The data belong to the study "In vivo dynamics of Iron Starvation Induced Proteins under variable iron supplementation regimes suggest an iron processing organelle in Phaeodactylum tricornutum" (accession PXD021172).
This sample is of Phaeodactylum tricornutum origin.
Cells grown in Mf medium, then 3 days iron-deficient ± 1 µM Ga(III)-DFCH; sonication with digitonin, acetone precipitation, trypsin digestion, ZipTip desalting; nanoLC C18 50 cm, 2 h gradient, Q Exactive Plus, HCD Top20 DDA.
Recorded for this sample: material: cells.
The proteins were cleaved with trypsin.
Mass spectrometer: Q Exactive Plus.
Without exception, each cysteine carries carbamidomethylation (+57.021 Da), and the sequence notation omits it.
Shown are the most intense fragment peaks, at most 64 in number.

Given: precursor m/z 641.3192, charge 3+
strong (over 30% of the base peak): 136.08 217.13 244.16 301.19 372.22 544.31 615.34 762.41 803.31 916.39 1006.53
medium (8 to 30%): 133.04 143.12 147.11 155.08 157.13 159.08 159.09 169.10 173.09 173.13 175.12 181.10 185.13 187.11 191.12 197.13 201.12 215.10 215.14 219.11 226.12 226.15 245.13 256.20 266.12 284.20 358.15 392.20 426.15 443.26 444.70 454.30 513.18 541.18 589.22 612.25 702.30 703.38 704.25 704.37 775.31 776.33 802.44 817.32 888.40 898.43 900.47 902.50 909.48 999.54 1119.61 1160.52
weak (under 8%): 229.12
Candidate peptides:
- VDCAGHYLPFFATAAGPK | 90%
PTMs: only the fixed ones | Monoisotopic mass: 1920.9193 Da | Precursor mass error: +8.6 ppm | Share of listed intensity explained: 67% | Bonds covered: 12 of 17 | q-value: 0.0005 | Taxon: Phaeodactylum tricornutum | Order not fixed by the main ion series: V1-D2, C3-Y7
Marked peaks: y1 = 147.11, y2 = 244.16, y3 = 301.19, y4 = 372.22, y5 = 443.26, y6 = 544.31, y7 = 615.34, y8 = 762.41, y9 = 909.48, y10 = 1006.53, y11 = 1119.61, b2 = 215.10, b7 = 803.31, b8 = 916.39, b10 = 1160.52, b17^2 = 888.40, y2-H2O = 226.15, a2 = 187.11, int. GP = 155.08, int. AT = 173.09, int. FA-CO = 191.12, int. PF-CO = 217.13, int. FA = 219.11, int. AGP = 226.12, int. PF = 245.13, int. AGH = 266.12, int. GHY = 358.15, int. PFF = 392.20, int. CAGH = 426.15, C(cam) immonium = 133.04, Y immonium = 136.08